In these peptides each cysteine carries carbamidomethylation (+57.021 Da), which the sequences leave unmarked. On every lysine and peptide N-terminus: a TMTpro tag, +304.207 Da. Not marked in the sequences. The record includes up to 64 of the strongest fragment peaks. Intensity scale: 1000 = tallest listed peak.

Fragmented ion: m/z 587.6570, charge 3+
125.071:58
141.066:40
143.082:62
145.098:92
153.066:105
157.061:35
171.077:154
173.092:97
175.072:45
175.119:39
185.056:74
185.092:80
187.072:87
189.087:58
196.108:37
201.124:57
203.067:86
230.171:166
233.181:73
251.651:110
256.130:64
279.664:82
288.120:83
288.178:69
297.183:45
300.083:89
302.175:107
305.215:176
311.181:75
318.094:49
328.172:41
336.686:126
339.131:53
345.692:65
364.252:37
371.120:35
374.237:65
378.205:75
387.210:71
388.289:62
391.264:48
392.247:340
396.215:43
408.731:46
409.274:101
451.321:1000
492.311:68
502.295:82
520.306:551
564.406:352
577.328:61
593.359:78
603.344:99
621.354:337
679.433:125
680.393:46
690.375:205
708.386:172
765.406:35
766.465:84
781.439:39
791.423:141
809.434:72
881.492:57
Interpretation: SQTSTADSDLK
ID confidence: secure
PTMs: only the fixed ones; Formula: C61[13C]14H127N15[15N]4O28; Theoretical neutral mass: 1759.9449 Da; Mass error: +2.4 ppm; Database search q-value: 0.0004; Protein match: MAP/microtubule affinity-regulating kinase 3 (Mark3, Q8VHF0); Residues: 436-446; Species: Rattus norvegicus
Identified fragments:
internal-TA-CO	145.098
internal-TS-H2O	171.077
internal-TA	173.092
internal-DS-CO	175.072
internal-DS-H2O	185.056
internal-AD	187.072
internal-TS	189.087
internal-DS	203.067
internal-TAD	288.120
internal-DSD-H2O	300.083
intact tag	305.215
internal-DSD	318.094
a1	364.252
b1	392.247
y1	451.321
a2	492.311
b2-H2O	502.295
b2	520.306
y2	564.406
a3	593.359
b3-H2O	603.344
b3	621.354
y3	679.433
a4	680.393
b4-H2O	690.375
b4	708.386
y4	766.465
a5	781.439
b5-H2O	791.423
b5	809.434
y5	881.492

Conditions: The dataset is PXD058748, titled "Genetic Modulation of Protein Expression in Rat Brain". Organism: Rattus norvegicus. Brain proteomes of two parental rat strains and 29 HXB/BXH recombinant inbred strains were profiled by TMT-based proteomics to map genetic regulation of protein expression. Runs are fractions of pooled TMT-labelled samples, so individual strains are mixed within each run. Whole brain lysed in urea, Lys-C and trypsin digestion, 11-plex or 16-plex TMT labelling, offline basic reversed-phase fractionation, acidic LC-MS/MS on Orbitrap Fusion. Sample conditions: material: whole brain. Digestion of the proteins employed trypsin. The fragmentation method was HCD, and the measurements were made on Orbitrap Fusion.